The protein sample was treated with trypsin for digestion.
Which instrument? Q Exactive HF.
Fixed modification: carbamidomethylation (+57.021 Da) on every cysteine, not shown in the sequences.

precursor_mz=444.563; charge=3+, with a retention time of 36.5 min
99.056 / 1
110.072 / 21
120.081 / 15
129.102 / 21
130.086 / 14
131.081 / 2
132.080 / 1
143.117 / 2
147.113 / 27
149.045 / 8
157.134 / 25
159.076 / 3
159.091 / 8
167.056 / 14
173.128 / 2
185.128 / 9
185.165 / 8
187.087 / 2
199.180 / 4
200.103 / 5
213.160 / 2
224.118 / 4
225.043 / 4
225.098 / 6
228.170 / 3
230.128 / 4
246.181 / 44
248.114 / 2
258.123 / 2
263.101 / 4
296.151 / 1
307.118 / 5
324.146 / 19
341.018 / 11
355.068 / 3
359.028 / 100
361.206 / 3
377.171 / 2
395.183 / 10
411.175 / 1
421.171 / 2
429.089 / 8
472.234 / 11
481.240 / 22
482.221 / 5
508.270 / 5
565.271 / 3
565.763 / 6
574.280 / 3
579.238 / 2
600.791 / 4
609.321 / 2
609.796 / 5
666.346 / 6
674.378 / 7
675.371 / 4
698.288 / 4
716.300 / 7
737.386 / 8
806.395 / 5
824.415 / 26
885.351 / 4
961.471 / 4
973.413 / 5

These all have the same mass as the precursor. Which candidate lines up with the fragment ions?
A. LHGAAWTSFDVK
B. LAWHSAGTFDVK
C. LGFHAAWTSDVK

Option: B; peptide: LAWHSAGTFDVK. b and y ion matches: 7 for A, 13 for B and 5 for C.

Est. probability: 99%
Annotated peaks: y1+ 147.113 | y2+ 246.181 | y3+ 361.206 | y5+ 609.321 | y7+ 737.386 | y9+ 961.471 | y9++ 481.240 | y10++ 574.280 | y11++ 609.796 | b2+ 185.128 | b4+ 508.270 | b6+ 666.346 | b8+ 824.415 | y1-H2O+ 129.102 | y1-NH3+ 130.086 | y2-H2O+ 228.170 | y9-H2O++ 472.234 | y10-H2O++ 565.271 | y10-NH3++ 565.763 | y11-H2O++ 600.791 | b8-H2O+ 806.395 | a2+ 157.134 | int SA-CO 131.081 | int SA 159.076 | int HS 225.098 | int AW-CO 230.128 | int AW 258.123 | int FD 263.101 | int WH-CO 296.151 | int WH 324.146 | int AWH 395.183 | int WHS 411.175 | int GTFD 421.171 | imm. H 110.072 | imm. F 120.081 | imm. W 159.091